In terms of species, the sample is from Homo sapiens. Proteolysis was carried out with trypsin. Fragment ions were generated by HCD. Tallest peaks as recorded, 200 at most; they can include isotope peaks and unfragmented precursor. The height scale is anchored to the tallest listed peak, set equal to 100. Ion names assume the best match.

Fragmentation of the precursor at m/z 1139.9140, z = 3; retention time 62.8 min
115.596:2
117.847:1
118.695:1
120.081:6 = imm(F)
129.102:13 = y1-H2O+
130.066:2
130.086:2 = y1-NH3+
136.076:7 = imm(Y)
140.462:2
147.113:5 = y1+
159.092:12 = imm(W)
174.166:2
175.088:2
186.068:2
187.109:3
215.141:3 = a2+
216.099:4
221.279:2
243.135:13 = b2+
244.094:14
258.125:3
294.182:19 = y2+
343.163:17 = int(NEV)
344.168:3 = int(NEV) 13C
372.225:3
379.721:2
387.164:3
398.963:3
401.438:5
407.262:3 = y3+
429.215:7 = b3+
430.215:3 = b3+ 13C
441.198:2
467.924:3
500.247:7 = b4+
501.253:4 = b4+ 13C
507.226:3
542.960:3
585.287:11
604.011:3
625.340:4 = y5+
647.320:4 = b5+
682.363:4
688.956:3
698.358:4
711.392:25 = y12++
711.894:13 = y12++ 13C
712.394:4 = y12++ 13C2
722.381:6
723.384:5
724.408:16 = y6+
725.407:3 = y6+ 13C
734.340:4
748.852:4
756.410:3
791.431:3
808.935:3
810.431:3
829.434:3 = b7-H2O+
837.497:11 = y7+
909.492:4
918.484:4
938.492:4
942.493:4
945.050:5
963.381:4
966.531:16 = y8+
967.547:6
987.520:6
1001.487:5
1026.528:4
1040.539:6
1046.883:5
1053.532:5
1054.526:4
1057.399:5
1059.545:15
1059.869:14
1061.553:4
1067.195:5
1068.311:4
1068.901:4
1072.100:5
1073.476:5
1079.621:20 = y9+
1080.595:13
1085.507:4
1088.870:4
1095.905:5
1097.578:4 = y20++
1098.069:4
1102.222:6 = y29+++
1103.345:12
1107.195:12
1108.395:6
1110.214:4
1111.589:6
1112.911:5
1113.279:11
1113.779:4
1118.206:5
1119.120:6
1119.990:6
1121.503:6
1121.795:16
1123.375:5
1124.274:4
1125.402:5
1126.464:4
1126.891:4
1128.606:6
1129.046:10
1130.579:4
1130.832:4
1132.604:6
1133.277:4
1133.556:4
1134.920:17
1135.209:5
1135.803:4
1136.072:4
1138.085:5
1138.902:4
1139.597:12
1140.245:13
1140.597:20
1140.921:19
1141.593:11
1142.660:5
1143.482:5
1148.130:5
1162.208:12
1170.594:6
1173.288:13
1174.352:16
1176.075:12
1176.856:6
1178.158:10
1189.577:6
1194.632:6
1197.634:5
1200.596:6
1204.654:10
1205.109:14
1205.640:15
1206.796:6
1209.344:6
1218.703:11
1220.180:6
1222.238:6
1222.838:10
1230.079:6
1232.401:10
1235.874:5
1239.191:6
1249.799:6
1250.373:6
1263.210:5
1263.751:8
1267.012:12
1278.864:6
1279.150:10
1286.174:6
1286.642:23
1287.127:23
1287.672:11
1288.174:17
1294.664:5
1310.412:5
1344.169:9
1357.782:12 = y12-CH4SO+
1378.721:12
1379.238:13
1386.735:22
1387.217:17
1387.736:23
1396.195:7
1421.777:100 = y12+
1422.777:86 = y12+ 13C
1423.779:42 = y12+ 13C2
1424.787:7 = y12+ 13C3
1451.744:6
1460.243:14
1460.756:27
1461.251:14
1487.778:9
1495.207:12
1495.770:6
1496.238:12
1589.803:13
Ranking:
- LEWAFSLYDVDGNGTISKNEVLEIVM(ox)AIFK [fairly confident]
Theoretical neutral mass: 3416.7214 Da; Precursor error: -0.4 ppm; Explained intensity: 31%; Source protein: Recoverin (RCVRN, P35243); Neutral mass: 3416.720 Da